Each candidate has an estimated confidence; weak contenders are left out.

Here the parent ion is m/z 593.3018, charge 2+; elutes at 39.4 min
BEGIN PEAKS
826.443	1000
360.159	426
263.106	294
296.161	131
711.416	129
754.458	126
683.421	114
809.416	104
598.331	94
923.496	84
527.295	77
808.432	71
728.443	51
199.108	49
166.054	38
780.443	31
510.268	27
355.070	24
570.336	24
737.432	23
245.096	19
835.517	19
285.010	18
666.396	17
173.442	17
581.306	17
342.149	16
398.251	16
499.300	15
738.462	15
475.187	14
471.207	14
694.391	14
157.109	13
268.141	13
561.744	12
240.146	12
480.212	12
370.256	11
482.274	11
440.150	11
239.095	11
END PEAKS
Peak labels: 166.054 y1 +M[Oxidation], 263.106 y2 +P, 360.159 y3 +P, 475.187 y4 +D, 398.251 b3 +RQI, 527.295 b4 +E, 598.331 b5 +A, 711.416 b6 +L, 826.443 b7 +D, 923.496 b8 +P, 199.108 y2-64, 245.096 y2-18, 296.161 y3-64, 342.149 y3-18, 268.141 b2-17, 510.268 b4-17, 581.306 b5-17, 694.391 b6-17, 808.432 b7-18, 809.416 b7-17, 370.256 a3, 499.300 a4, 570.336 a5, 683.421 a6
Sequences that fit:
  RQIEALDPPM[Oxidation], 0.99
Modified residues: oxidation on M10
Molecular formula: C50H84N14O17S
Calculated monoisotopic mass: 1184.5860 Da
Precursor error: +2.6 ppm
Backbone bonds with an ion: 7 of 9
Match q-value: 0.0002
From protein: TRAF-type zinc finger domain-containing protein 1 (TRAFD1, O14545)
Residues: 170-179
Protein's organism: Homo sapiens
Order not shown by the fragments: R1-I3

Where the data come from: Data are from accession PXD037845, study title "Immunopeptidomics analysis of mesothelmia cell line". Species: Homo sapiens. The experiment did not involve protease digestion of the sample. The instrument was Orbitrap Fusion.